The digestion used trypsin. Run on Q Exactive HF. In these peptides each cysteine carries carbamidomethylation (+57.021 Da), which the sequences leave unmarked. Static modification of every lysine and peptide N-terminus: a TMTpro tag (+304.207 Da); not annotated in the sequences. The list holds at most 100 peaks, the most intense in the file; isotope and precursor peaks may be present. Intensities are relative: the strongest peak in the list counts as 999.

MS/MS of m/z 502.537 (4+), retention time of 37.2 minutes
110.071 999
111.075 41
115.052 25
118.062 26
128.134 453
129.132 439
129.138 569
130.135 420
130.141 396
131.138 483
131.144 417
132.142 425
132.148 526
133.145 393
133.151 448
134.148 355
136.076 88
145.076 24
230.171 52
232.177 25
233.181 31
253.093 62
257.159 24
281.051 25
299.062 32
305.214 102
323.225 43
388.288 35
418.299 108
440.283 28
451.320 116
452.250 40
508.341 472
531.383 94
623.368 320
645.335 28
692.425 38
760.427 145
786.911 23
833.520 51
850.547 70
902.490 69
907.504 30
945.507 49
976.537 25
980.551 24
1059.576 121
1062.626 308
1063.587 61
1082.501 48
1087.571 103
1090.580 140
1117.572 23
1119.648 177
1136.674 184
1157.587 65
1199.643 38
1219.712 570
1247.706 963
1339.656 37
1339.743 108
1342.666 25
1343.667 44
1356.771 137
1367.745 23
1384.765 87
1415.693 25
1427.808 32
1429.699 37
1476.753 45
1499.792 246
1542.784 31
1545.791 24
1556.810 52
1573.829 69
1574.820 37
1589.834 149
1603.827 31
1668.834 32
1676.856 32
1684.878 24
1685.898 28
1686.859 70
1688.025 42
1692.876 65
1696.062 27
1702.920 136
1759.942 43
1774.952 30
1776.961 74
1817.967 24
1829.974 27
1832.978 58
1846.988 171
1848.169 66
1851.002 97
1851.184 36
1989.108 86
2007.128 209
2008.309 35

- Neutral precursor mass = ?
  2006.119 Da = 4 × (m/z − 1.00728).

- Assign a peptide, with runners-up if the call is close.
  ILYRPDGQHDGK
Reliability: 99%

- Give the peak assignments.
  [(110.071, "immonium H"), (111.075, "immonium H 13C"), (128.134, "tag reporter"), (129.132, "tag reporter"), (129.138, "tag reporter"), (130.135, "tag reporter"), (130.141, "tag reporter"), (131.138, "tag reporter"), (131.144, "tag reporter"), (132.142, "tag reporter"), (132.148, "tag reporter"), (133.145, "tag reporter"), (133.151, "tag reporter"), (134.148, "tag reporter"), (136.076, "immonium Y"), (253.093, "internal HD"), (305.214, "cleaved tag"), (418.299, "b1+"), (451.320, "y1+"), (508.341, "y2+"), (531.383, "b2+"), (623.368, "y3+"), (760.427, "y4+"), (786.911, "y11-NH3++"), (833.520, "b4-NH3+"), (850.547, "b4+"), (945.507, "y6+"), (1062.626, "b6+"), (1119.648, "b7+"), (1157.587, "y8+"), (1219.712, "a8+"), (1247.706, "b8+"), (1356.771, "a9+"), (1367.745, "b9-NH3+"), (1384.765, "b9+"), (1476.753, "y10+"), (1499.792, "b10+"), (1556.810, "b11+"), (1589.834, "y11+"), (2007.128, "precursor+")]

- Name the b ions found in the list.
  b1, b2, b4, b6, b7, b8, b9, b10 and b11.